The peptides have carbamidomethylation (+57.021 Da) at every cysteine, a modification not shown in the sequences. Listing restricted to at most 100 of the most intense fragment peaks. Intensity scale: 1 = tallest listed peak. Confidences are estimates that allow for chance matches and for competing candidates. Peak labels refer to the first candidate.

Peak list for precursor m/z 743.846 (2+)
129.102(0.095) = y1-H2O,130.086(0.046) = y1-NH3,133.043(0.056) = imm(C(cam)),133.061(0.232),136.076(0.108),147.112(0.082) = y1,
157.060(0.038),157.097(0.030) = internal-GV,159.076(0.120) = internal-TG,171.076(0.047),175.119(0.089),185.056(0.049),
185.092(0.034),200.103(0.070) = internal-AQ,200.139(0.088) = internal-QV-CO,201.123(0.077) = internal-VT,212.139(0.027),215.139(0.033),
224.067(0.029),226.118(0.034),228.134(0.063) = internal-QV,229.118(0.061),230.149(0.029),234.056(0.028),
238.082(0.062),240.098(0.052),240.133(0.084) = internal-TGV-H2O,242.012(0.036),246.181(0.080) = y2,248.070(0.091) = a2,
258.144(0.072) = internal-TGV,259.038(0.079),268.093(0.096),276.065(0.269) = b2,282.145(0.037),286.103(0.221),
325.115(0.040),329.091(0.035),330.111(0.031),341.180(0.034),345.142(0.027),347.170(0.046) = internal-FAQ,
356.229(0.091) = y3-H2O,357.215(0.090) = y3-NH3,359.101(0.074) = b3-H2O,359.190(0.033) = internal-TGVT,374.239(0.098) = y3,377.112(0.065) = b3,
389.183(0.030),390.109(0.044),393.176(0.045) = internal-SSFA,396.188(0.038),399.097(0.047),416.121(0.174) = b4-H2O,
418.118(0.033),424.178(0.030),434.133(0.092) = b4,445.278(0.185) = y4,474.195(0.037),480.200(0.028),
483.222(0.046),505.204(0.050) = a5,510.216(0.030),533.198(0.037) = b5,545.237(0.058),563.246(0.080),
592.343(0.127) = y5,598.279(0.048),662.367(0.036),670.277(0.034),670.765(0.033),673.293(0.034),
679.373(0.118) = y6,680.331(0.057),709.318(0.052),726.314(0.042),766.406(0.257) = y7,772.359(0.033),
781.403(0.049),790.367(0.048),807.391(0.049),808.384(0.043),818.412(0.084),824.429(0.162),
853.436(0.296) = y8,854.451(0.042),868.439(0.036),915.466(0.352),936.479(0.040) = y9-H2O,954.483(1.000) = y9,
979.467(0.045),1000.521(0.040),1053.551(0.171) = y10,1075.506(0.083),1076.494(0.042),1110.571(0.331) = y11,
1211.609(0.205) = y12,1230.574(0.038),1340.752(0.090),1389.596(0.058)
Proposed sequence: DCTGVTSSSFAQVK - secure
Modifications: only the fixed ones | Molecular formula: C61H99N17O24S | Theoretical neutral mass: 1485.6770 Da | Intensity explained: 57% | Bonds covered: 12 of 13 | Protein: PLAT domain-containing protein (g.19233, A0A1B6GEY0) | Observed mass: 1485.677 Da

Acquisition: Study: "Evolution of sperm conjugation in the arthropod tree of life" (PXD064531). Conditions of this sample: organism: Cuerna striata; material: spermatostyles (pooled from several males); extract: SDS-PAGE gel slice, in-gel tryptic digest; fraction: gel slice 2. Protease: trypsin. Data were collected on Orbitrap Fusion Lumos.